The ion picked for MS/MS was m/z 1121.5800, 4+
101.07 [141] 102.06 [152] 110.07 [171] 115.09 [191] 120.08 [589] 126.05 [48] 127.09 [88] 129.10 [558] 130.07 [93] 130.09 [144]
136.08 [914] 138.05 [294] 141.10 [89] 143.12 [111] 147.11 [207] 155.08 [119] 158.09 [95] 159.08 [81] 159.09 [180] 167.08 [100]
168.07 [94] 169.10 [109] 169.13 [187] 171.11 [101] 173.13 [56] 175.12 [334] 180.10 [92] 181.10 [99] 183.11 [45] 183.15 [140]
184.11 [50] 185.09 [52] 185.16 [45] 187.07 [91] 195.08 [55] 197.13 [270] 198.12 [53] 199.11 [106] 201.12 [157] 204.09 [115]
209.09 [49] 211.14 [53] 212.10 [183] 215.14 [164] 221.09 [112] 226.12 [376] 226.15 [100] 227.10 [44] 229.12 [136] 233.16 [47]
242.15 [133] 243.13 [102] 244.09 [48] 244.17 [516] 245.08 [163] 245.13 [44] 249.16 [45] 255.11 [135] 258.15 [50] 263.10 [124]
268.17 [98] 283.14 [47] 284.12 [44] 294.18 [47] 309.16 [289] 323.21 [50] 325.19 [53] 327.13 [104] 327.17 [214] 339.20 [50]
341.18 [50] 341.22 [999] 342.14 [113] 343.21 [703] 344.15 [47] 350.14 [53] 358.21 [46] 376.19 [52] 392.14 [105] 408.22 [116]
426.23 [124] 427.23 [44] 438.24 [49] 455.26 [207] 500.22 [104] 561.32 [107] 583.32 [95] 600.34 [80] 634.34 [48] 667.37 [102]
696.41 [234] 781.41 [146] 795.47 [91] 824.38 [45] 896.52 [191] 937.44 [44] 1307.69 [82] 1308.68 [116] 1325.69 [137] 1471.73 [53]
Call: SKTTEIIHSTLNPTWDQTIIFDEVEIYGEPQTVLQNPPK selected as M+1 [0.90]
Molecular formula: C202H313N49O66
Bonds covered: 12 of 38
Taxon: Homo sapiens
Stretches of unproven order: S1-T3, T4-N12, P13-Y27, G28-E29, P30-Q31
Labelled peaks:
mz,ion
101.07,imm. Q
102.06,imm. E
110.07,imm. H
120.08,imm. F
129.10,y1-H2O
130.09,y1-NH3
136.08,imm. Y
147.11,y1
159.09,b3²⁺
171.11,y3²⁺
198.12,b2-H2O
199.11,b2-NH3
226.15,y2-H2O
244.17,y2
284.12,internal GEP
309.16,internal NPP
323.21,y3-H2O
325.19,internal LNP
327.17,internal PQT
341.22,y3
344.15,internal DEV
350.14,internal YGE
376.19,internal IFD
392.14,internal FDE
426.23,internal TLNP
438.24,y4-NH3
455.26,y4
500.22,internal PTWD
561.32,y10²⁺
583.32,y5
696.41,y6
795.47,y7
896.52,y8
1307.69,y12
1308.68,b12-NH3
1325.69,b12
1471.73,y25-NH3²⁺

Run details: The sample was obtained from Homo sapiens. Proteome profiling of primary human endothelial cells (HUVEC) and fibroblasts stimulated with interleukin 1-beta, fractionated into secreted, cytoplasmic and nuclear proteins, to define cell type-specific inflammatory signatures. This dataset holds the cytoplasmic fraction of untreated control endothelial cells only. The sample: strain: HUVEC (primary human umbilical vein endothelial cells); material: endothelial cells; extract: cytoplasmic protein fraction; treatment: untreated control; method: Q Exactive, data-dependent acquisition, label-free. Proteolysis was carried out with trypsin. Fragmentation was carried out by HCD.